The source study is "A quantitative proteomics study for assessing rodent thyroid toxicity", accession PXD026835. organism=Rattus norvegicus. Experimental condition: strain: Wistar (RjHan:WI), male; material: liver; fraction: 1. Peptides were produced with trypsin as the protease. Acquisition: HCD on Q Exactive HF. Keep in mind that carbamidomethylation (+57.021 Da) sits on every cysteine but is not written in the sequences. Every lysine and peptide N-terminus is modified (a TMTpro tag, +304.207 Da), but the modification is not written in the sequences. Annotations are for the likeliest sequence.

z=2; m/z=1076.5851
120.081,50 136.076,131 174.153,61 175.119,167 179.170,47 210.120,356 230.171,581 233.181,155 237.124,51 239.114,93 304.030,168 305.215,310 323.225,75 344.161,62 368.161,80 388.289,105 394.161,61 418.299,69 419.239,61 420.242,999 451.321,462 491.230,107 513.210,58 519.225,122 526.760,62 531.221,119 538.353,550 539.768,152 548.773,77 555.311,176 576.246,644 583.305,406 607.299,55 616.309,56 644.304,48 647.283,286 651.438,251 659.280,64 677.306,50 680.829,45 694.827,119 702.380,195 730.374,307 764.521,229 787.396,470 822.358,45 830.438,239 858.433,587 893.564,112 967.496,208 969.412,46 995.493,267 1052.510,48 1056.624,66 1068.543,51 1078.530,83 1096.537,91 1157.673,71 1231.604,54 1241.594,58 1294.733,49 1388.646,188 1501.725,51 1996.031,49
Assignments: 451.321 is y1+, 538.353 is y2+, 651.438 is y3+, 764.521 is y4+, 893.564 is y5+, 1056.624 is y6+, 1157.673 is y7+, 1294.733 is y8+, 420.242 is b1+, 583.305 is b2+, 730.374 is b3+, 787.396 is b4+, 858.433 is b5+, 995.493 is b6+, 1096.537 is b7+, 548.773 is b7++, 1388.646 is b9+, 694.827 is b9++, 1501.725 is b10+, 1078.530 is b7-H2O+, 539.768 is b7-H2O++, 1241.594 is b8-H2O+, 555.311 is a2+, 702.380 is a3+, 830.438 is a5+, 967.496 is a6+, 1068.543 is a7+, 239.114 is int HT, 368.161 is int YFG, 394.161 is int TYE, 531.221 is int HTYE, 120.081 is F immonium, 136.076 is Y immonium, 305.215 is whole tag
Assignment: DYFGAHTYELLSK [0.99]
PTMs: only the fixed ones | Molecular formula: C88[13C]14H152N18[15N]4O28 | Mass error: +2.7 ppm | Matched intensity: 66% | Bonds covered: 12 of 12 | Measured neutral mass: 2151.156 Da | Order not shown by the fragments: none